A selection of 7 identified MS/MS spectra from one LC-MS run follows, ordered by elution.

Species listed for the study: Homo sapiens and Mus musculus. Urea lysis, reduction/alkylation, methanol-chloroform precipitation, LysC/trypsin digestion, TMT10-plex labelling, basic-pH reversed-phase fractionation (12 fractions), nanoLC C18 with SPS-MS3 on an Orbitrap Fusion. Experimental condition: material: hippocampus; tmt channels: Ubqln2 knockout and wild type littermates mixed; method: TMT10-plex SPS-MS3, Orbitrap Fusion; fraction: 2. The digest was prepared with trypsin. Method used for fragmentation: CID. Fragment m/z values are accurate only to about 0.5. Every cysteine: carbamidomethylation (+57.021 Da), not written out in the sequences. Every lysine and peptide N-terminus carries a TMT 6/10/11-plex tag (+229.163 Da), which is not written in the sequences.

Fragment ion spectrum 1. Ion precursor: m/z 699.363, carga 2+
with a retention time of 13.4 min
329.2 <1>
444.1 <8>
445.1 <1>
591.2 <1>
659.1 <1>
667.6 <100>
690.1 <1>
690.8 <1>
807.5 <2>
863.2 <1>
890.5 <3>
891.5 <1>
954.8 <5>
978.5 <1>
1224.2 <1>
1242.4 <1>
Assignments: 807.5 -> y5; 329.2 -> b1; 444.1 -> b2; 591.2 -> b3
Best candidate: VDM[Oxidation]PCSSK
Match confidence: 90%
Molecular formula: C52[13C]8H102N12[15N]2O19S2 | Explained intensity: 10% | Cleavages seen: 3 of 7 | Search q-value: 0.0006

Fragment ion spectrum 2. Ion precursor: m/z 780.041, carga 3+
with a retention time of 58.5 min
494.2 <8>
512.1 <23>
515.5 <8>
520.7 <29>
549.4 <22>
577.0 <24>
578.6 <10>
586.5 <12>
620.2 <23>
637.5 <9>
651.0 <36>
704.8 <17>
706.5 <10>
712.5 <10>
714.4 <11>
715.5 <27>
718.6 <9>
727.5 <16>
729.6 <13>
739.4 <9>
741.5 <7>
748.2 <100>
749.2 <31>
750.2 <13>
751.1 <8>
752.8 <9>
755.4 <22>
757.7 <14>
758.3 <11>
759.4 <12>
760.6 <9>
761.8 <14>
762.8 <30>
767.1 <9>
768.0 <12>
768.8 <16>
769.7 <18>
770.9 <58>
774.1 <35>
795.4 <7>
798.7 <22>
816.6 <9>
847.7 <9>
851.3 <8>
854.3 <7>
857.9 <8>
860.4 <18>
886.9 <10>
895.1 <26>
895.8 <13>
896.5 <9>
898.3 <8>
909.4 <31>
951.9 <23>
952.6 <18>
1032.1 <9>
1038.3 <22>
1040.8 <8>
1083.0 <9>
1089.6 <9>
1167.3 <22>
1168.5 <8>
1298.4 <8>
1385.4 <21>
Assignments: 620.2 -> y5; 749.2 -> y6; 909.4 -> y7; 1038.3 -> y8; 1167.3 -> y9; 1298.4 -> y10; 1385.4 -> y11; 761.8 -> y12²⁺; 520.7 -> b8²⁺; 586.5 -> b9²⁺; 651.0 -> b10²⁺; 715.5 -> b11²⁺; 795.4 -> b12²⁺; 895.8 -> b14²⁺; 951.9 -> b15²⁺; 1032.1 -> b16²⁺; 774.1 -> p-H2O³⁺; 750.2 -> y6 isotope; 1168.5 -> y9 isotope
Best candidate: SVVLTSHSMEECEALCTR
Match confidence: 99%
Molecular formula: C92[13C]4H161N26[15N]O34S3 | Explained intensity: 35% | Cleavages seen: 11 of 17 | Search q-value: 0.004

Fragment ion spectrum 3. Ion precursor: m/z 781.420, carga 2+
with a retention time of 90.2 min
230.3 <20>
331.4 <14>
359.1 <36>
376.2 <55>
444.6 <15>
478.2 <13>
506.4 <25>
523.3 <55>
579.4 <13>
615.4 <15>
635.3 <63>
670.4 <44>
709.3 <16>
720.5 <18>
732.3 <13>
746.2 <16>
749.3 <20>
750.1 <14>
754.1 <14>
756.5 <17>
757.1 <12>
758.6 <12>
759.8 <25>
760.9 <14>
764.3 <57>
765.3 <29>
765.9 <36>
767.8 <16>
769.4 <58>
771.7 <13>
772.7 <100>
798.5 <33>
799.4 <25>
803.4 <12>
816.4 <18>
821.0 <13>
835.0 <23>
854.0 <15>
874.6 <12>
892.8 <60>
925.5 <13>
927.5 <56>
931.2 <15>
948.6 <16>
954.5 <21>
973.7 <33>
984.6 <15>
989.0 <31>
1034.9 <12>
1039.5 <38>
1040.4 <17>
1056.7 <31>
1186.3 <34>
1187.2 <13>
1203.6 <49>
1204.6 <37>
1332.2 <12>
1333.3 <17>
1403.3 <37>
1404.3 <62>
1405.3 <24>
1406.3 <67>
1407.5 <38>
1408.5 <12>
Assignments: 376.2 -> y1; 523.3 -> y2; 670.4 -> y3; 798.5 -> y4; 927.5 -> y5; 1056.7 -> y6; 1203.6 -> y7; 359.1 -> b1; 635.3 -> b3; 764.3 -> b4; 1039.5 -> b6; 478.2 -> a2; 506.4 -> b2 or y2-NH3; 772.7 -> p-H2O²⁺; 765.3 -> b4 isotope; 1040.4 -> b6 isotope; 1204.6 -> y7 isotope
Best candidate: EFEEQFFK
Match confidence: 99%
Molecular formula: C69[13C]8H110N12[15N]2O20 | Explained intensity: 42% | Cleavages seen: 7 of 7 | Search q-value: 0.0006

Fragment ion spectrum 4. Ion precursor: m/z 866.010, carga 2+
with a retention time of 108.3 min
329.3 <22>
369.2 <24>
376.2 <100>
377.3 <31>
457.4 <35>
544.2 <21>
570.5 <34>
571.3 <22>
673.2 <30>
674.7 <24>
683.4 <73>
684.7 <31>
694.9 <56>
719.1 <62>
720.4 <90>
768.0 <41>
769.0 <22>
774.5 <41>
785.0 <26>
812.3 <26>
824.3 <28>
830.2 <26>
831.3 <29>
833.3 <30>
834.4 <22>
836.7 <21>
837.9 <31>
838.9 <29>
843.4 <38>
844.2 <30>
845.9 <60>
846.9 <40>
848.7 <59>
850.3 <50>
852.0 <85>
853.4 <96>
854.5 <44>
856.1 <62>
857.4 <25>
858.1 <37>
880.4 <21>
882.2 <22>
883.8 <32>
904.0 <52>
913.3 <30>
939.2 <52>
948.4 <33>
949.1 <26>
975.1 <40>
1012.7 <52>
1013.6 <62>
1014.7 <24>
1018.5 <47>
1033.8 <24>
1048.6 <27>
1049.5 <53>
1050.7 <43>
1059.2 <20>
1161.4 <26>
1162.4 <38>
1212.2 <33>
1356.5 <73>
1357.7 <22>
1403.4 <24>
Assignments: 376.2 -> y1; 719.1 -> y4; 848.7 -> y5; 1048.6 -> y7; 1161.4 -> y8; 329.3 -> b1; 457.4 -> b2; 570.5 -> b3; 683.4 -> b4; 1012.7 -> b7; 831.3 -> y5-NH3; 377.3 -> y1 isotope
Best candidate: VQLLTVEPMDK
Match confidence: 99%
Molecular formula: C72[13C]8H137N15[15N]2O22S | Explained intensity: 22% | Cleavages seen: 7 of 10 | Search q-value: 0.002

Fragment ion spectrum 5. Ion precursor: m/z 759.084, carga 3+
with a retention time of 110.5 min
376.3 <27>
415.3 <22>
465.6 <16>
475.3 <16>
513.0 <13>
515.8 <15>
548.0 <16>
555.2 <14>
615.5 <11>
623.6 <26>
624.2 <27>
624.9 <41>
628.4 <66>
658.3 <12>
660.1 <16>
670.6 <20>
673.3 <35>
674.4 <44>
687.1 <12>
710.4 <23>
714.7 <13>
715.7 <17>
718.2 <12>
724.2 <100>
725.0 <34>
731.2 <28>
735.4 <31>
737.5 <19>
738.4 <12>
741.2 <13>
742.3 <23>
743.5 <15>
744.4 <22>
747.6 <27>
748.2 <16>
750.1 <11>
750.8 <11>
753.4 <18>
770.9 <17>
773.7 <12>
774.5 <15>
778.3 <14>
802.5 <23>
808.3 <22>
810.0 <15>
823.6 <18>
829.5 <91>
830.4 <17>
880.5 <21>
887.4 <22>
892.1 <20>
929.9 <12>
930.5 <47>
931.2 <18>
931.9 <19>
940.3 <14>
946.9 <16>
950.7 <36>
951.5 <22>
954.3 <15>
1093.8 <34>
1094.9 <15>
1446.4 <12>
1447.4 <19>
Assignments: 376.3 -> y1; 475.3 -> y2; 829.5 -> y5; 415.3 -> y5²⁺; 930.5 -> y6; 880.5 -> y14²⁺; 624.2 -> b9²⁺; 673.3 -> b10²⁺; 724.2 -> b11²⁺; 950.7 -> b15²⁺; 892.1 -> b14-H2O²⁺; 753.4 -> p-H2O³⁺; 830.4 -> y5 isotope
Best candidate: WTPVSM[Oxidation]ADLVTPEQVK
Match confidence: 90%
Molecular formula: C97[13C]8H169N21[15N]2O30S | Explained intensity: 32% | Cleavages seen: 6 of 15 | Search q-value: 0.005

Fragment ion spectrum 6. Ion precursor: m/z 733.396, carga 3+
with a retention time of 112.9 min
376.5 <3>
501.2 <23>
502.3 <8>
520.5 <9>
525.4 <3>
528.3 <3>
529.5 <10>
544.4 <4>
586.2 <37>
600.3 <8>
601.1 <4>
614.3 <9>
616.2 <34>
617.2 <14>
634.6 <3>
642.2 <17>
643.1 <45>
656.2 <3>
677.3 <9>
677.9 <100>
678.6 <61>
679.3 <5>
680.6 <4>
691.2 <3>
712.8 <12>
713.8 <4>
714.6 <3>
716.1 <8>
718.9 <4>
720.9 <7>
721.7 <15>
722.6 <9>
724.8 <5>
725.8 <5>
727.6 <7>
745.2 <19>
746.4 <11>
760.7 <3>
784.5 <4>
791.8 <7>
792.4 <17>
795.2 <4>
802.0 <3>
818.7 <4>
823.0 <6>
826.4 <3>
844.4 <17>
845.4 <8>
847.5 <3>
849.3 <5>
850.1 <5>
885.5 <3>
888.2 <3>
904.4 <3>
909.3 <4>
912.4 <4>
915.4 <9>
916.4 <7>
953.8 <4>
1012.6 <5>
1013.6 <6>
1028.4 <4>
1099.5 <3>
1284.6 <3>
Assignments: 501.2 -> y4; 616.2 -> y5; 745.2 -> y6; 844.4 -> y7; 915.4 -> y8; 1028.4 -> y9; 716.1 -> y13²⁺; 600.3 -> b3; 586.2 -> b9²⁺; 642.2 -> b10²⁺; 677.9 -> b11²⁺; 792.4 -> b13²⁺; 849.3 -> b14²⁺; 1012.6 -> b17²⁺; 502.3 -> y4 isotope; 601.1 -> b3 isotope; 617.2 -> y5 isotope; 845.4 -> y7 isotope
Best candidate: EQIPAGTMLLAVEDPQTR
Match confidence: 90%
Molecular formula: C92[13C]4H161N24[15N]O31S | Explained intensity: 50% | Cleavages seen: 9 of 17 | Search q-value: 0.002

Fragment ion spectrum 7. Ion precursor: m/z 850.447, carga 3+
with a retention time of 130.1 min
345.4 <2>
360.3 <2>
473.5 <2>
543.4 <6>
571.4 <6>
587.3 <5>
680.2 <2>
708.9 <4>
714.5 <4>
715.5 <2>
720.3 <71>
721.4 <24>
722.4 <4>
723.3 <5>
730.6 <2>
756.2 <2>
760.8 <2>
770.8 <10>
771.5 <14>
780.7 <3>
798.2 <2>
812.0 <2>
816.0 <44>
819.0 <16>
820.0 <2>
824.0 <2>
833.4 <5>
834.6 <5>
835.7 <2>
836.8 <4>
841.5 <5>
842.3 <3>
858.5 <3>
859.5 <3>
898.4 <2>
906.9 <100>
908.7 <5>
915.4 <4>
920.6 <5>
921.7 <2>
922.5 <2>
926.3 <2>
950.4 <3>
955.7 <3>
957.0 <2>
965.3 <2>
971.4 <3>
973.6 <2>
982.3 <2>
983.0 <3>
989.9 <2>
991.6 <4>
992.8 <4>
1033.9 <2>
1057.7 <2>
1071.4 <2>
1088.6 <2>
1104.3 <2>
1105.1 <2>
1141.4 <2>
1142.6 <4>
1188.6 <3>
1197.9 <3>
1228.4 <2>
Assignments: 720.3 -> y4; 833.4 -> y5; 920.6 -> y6; 991.6 -> y7; 543.4 -> b3; 858.5 -> b6; 971.4 -> b7; 723.3 -> b12²⁺; 770.8 -> b13-H2O²⁺; 906.9 -> b16-H2O²⁺; 721.4 -> y4 isotope; 921.7 -> y6 isotope
Best candidate: DPTPSMLGLCGSLASIPSCK
Match confidence: 99%
Molecular formula: C103[13C]8H187N25[15N]2O34S3 | Explained intensity: 53% | Cleavages seen: 8 of 19 | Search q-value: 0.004